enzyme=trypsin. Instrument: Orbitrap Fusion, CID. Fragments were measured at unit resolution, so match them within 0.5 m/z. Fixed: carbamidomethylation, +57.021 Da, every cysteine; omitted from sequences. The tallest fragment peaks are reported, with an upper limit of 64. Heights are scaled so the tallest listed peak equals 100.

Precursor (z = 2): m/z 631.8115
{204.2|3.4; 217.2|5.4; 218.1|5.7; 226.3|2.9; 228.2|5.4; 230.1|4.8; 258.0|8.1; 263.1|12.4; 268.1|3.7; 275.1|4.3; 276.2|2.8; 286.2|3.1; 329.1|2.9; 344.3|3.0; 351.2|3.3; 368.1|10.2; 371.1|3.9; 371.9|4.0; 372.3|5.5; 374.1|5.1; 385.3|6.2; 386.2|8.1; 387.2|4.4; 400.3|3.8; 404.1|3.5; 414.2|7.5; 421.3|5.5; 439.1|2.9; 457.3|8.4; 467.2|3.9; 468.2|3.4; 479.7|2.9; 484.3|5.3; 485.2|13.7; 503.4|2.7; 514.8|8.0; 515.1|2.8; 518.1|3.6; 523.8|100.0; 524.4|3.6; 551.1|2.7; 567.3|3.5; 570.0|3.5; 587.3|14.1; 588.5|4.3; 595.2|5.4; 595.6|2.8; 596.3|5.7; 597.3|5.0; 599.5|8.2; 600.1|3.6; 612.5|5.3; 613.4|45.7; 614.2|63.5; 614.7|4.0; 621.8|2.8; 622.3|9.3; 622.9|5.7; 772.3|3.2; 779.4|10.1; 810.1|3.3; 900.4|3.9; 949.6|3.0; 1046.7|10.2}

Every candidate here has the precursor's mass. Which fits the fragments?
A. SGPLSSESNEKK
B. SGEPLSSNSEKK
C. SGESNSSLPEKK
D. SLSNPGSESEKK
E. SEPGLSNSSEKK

Pick E, SEPGLSNSSEKK.

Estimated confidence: 99%
Ions assigned: 217.2 (b2) | 286.2 (a3) | 371.1 (b4) | 386.2 (y3-H2O) | 484.3 (b5) | 514.8 (y10-H2O(2+)) | 523.8 (y10(2+)) | 772.3 (b8) | 779.4 (y7) | 949.6 (y9) | 1046.7 (y10)